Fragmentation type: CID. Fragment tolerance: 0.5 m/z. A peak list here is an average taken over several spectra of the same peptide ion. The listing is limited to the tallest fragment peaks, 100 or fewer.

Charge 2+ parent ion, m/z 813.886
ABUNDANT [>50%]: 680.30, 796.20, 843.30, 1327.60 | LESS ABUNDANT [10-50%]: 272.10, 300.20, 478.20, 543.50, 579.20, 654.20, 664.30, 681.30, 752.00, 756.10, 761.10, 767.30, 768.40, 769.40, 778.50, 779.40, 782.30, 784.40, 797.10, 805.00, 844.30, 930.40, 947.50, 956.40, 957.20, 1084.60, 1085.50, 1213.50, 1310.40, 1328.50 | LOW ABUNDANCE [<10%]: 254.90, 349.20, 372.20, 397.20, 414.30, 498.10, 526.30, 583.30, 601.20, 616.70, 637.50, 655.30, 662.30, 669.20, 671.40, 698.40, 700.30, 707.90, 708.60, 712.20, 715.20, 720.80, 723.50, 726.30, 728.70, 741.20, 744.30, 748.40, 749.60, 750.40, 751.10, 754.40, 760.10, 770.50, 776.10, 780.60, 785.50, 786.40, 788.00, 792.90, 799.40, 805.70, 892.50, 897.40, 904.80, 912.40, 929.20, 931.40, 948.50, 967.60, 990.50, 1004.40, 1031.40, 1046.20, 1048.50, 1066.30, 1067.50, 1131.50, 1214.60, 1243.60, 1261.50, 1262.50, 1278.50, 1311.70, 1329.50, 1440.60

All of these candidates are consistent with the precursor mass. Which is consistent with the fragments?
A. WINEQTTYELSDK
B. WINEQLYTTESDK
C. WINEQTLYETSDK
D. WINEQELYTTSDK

B fits best. Totals of matched b and y ions: 14 for A, 20 for B, 15 for C and 13 for D.

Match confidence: 0.99
Assigned peaks: 1327.60 = y11, 843.30 = y7, 680.30 = y6, 1328.50 = y11+i, 956.40 = y8, 767.30 = b6-17, 844.30 = y7+i, 805.00 = p-18^2, 1213.50 = y10, 579.20 = y5, 1084.60 = y9, 784.40 = b6, 272.10 = a2, 681.30 = y6+i, 1085.50 = y9+i, 478.20 = y4, 768.40 = b6-17+i, 947.50 = b7, 930.40 = b7-17, 300.20 = b2, 654.20 = b5-17, 664.30 = y11^2, 671.40 = b5, 1048.50 = b8, 1067.50 = y9-17, 1031.40 = b8-17, 349.20 = y3, 1214.60 = y10+i, 948.50 = b7+i, 526.30 = b4-17, 931.40 = b7-17+i, 785.50 = b6+i, 655.30 = b5-17+i, 662.30 = y6-18, 1261.50 = b10-17, 397.20 = b3-17, 1131.50 = b9-18, 1440.60 = y12, 414.30 = b3, 1278.50 = b10, 720.80 = y12^2, 1262.50 = b10-17+i